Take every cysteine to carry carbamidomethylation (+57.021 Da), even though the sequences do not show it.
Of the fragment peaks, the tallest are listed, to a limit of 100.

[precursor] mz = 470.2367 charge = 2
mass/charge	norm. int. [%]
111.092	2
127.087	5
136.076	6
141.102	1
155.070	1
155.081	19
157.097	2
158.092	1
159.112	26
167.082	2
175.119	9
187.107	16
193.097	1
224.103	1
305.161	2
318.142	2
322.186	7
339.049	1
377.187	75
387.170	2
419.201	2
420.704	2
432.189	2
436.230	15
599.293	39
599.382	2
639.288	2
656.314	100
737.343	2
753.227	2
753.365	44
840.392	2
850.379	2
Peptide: VSPGYNFR
Probability: 0.99
Calculated monoisotopic mass: 938.4610 Da; Error: -2.3 ppm; Intensity explained: 95%; Bond coverage: 7 of 7
Annotation: 175.119 is y1 +R, 322.186 is y2 +F, 436.230 is y3 +N, 599.293 is y4 +Y, 656.314 is y5 +G, 753.365 is y6 +P, 377.187 is y6++, 840.392 is y7 +S, 420.704 is y7++, 187.107 is b2 +VS, 158.092 is y1-NH3, 305.161 is y2-NH3, 419.201 is y3-NH3, 639.288 is y5-NH3, 159.112 is a2, 127.087 is int. PG-CO, 155.081 is int. PG, 318.142 is int. PGY, 432.189 is int. PGYN, 136.076 is imm(Y)

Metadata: Sample source (organism): Homo sapiens. The fragments were produced by HCD.